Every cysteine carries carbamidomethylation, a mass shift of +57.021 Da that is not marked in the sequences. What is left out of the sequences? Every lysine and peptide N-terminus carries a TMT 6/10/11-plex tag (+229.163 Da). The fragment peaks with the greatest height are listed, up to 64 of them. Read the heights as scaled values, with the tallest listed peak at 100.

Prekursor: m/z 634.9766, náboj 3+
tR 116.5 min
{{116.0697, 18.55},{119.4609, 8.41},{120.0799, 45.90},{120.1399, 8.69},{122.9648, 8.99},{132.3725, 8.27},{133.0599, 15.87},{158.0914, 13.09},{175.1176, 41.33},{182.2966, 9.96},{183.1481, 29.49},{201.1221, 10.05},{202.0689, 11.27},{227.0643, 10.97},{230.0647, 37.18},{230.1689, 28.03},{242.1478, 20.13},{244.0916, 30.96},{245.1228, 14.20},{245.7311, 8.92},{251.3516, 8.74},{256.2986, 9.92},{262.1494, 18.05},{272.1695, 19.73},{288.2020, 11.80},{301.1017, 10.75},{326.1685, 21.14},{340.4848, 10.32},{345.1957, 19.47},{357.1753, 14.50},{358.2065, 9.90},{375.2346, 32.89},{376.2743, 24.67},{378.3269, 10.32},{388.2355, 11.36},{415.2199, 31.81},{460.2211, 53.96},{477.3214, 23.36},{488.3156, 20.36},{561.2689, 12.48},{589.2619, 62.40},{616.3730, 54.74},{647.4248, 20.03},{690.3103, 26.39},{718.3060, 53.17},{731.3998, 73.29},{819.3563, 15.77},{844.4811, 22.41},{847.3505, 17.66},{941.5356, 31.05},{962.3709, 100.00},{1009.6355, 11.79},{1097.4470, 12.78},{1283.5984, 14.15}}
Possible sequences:
1. DDEEEDPLDQLISR 99%
Mods: only the fixed ones
Molecular formula: C76[13C]4H128N19[15N]O33
Share of listed intensity explained: 64%
Bonds covered: 13 of 13
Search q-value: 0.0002
Source protein: Cytochrome c oxidase assembly factor 4 homolog, mitochondrial (COA4, Q9NYJ1)
Observed mass: 1901.908 Da
Order taken from the database: none
Peaks accounted for:
| m/z | ion |
|---|---|
| 962.3709 | b6 |
| 731.3998 | y6 |
| 589.2619 | b3 |
| 616.3730 | y5 |
| 460.2211 | b2 |
| 718.3060 | b4 |
| 175.1176 | y1 |
| 375.2346 | y3 |
| 941.5356 | y8 |
| 244.0916 | int(DQ) |
| 230.1689 | whole tag |
| 690.3103 | a4 |
| 844.4811 | y7 |
| 326.1685 | int(DPL) |
| 488.3156 | y4 |
| 242.1478 | int(QL) |
| 345.1957 | b1 |
| 262.1494 | y2 |
| 847.3505 | b5 |
| 819.3563 | a5 |
| 357.1753 | int(LDQ) |
| 245.1228 | y2-NH3 |
| 158.0914 | y1-NH3 |
| 561.2689 | a3 |
| 201.1221 | int(IS) |
| 358.2065 | y3-NH3 |

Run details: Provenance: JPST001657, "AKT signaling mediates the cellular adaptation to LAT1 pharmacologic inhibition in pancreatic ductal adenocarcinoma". The sample comes from Homo sapiens. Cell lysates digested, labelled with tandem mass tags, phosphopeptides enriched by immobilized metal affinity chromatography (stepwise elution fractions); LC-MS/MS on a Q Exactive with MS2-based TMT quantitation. Conditions of this sample: strain: MIA PaCa-2; material: cells. Digestion enzyme: trypsin. Source instrument: Q Exactive.